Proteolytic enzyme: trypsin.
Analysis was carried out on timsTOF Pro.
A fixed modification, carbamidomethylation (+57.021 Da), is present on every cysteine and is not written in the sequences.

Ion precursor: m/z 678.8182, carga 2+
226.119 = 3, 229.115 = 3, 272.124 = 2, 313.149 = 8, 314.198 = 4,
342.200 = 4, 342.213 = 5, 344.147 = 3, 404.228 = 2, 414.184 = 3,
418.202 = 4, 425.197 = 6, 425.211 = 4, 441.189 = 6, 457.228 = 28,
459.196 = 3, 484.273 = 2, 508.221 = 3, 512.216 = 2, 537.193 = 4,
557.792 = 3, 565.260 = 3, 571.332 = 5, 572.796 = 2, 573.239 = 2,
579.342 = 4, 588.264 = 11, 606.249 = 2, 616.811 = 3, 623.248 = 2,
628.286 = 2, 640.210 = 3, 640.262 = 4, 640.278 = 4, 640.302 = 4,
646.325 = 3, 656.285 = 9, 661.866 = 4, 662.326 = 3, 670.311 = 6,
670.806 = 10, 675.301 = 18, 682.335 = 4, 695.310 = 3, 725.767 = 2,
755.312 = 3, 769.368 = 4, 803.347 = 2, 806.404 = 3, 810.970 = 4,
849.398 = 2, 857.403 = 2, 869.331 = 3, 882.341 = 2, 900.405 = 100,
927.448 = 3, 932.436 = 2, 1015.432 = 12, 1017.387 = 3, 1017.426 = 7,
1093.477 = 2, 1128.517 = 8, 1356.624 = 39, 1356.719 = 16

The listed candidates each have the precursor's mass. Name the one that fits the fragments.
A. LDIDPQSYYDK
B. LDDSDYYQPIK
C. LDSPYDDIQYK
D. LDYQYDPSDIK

Result: A, LDIDPQSYYDK. b and y ions with a match: 14 for A, 3 for B, 2 for C and 2 for D.

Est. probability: 0.99
Peak annotations:
226.119  PQ internal
229.115  b2
313.149  PQS internal
342.200  b3
425.197  y3
457.228  b4
508.221  y8++
588.264  y4
670.311  prec-NH3++
675.301  y5
682.335  b6
769.368  b7
803.347  y6
900.405  y7
932.436  b8
1015.432  y8
1128.517  y9
1356.624  prec